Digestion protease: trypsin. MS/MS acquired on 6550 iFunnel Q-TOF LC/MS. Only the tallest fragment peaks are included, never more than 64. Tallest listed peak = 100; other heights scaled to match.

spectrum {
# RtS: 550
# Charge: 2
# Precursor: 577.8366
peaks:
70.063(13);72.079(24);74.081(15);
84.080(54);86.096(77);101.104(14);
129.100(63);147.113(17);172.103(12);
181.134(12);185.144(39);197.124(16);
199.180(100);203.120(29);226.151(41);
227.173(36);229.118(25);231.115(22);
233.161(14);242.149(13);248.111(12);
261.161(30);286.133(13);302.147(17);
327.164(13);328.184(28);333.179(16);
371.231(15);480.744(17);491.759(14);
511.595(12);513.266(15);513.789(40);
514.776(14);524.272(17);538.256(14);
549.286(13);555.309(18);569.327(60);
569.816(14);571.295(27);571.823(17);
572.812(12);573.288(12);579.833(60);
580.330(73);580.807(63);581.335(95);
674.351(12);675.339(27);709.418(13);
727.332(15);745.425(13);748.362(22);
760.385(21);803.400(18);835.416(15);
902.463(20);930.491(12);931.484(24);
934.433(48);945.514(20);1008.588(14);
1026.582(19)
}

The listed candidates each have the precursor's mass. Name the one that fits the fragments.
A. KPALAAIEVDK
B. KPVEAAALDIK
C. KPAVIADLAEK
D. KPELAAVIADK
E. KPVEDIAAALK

KPELAAVIADK, option D. Per candidate, the matched b and y ions number 5 for A, 5 for B, 5 for C, 7 for D and 5 for E.

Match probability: 0.98
Annotated peaks: 86.096 is immonium L/I | 569.327 is precursor-NH3^2 | 84.080 is immonium K-NH3 | 226.151 is b2 | 513.789 is y10^2 | 261.161 is b5-H2O^2 | 72.079 is immonium V | 1026.582 is y10 | 147.113 is y1 | 333.179 is y3 | 1008.588 is b10 | 242.149 is int(AAV) | 709.418 is b7 | 70.063 is immonium P